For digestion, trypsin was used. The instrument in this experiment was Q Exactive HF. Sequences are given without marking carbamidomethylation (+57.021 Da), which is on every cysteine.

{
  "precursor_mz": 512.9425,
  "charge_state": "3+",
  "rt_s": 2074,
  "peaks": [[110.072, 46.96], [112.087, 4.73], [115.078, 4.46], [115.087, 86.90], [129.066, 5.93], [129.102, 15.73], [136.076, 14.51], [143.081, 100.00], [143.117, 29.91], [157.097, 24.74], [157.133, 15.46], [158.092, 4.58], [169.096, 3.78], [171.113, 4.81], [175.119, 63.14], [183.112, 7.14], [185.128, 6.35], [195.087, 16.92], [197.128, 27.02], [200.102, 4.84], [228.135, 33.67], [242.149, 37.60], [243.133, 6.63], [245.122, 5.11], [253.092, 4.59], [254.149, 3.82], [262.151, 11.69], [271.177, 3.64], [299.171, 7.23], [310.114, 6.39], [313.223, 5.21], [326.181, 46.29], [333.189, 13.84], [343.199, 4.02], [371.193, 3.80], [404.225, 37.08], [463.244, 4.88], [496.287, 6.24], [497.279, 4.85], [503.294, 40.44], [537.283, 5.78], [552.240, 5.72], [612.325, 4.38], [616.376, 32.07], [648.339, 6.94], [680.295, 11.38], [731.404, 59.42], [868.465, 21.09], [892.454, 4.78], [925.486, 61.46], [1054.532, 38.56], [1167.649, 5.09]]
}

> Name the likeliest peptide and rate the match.
AAVGALEGHDIVAASR [99%]

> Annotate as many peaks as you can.
110.072 → immonium H
112.087 → immonium R-NH3
115.087 → a2
129.066 → internal GA
129.102 → internal VG-CO
143.081 → b2
143.117 → internal AV-CO
157.097 → internal VG
157.133 → internal AL-CO
158.092 → y1-NH3
171.113 → internal AV
175.119 → y1
185.128 → internal AL
195.087 → internal GH
228.135 → internal AVG
242.149 → b3
243.133 → internal LE
245.122 → y2-NH3
253.092 → internal HD
262.151 → y2
271.177 → a4
299.171 → b4
310.114 → internal GHD
333.189 → y3
371.193 → internal GALE
404.225 → y4
463.244 → y9++
503.294 → y5
616.376 → y6
648.339 → y13++
731.404 → y7
868.465 → y8
925.486 → y9
1054.532 → y10

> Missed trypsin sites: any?
It has none.

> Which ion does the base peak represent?
That's b2 at m/z 143.081, in other words the first 2 residues (AA), charge 1+.

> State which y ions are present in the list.
y1, y2, y3, y4, y5, y6, y7, y8, y9, y10 and y13.